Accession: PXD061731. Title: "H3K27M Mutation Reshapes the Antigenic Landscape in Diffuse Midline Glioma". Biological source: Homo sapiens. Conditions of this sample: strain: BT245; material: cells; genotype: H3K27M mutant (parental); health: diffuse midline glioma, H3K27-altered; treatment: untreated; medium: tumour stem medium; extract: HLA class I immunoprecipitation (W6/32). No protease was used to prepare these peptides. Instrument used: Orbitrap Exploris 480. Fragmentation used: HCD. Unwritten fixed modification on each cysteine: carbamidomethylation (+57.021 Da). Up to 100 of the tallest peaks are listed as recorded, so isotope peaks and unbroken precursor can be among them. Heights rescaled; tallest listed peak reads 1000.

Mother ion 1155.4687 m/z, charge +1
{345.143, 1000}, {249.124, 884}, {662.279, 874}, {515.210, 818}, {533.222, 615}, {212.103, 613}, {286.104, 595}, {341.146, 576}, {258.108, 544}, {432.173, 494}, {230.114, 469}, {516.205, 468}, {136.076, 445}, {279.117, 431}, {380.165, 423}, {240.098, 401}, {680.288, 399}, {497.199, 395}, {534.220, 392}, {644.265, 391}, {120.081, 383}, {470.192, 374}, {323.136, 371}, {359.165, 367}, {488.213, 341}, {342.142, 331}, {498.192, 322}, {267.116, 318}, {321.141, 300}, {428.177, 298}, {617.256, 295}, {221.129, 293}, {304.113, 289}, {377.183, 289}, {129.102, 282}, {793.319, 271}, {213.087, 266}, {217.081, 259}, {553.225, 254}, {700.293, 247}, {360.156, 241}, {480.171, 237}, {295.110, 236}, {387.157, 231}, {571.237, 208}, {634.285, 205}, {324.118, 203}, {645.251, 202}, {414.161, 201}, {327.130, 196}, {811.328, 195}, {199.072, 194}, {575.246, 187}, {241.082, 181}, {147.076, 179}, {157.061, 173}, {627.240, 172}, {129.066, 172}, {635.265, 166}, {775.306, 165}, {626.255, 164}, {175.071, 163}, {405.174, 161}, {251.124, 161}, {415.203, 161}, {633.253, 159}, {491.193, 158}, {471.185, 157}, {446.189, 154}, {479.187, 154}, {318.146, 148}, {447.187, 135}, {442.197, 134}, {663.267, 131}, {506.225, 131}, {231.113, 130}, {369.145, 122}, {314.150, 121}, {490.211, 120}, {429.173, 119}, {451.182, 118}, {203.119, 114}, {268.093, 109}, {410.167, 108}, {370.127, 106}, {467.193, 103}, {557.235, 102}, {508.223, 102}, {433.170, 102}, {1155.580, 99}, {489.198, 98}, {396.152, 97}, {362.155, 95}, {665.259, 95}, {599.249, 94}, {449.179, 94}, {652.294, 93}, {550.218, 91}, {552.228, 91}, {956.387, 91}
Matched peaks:
  345.14 y2
  662.28 b6-H2O
  515.21 b5-H2O
  533.22 b5
  432.17 b4
  136.08 Y immonium
  380.17 int TFM
  680.29 b6
  534.22 b5 13C
  120.08 F immonium
  304.11 b3
  377.18 int QTF
  793.32 b7-H2O
  414.16 b4-H2O
  811.33 b7
  147.08 a2
  175.07 b2
  446.19 int SEQT
  663.27 b6-NH3
  506.23 int EQTF
  508.22 int QTFM
  362.16 int TFM-H2O
  652.29 a6
  956.39 b8-H2O
Rank 1: SSEQTFMYY - 0.99
Modified residues: none
Elemental formula: C52H70N10O18S
Precursor mass error: +2.1 ppm
Explained intensity: 31%
Organism: Homo sapiens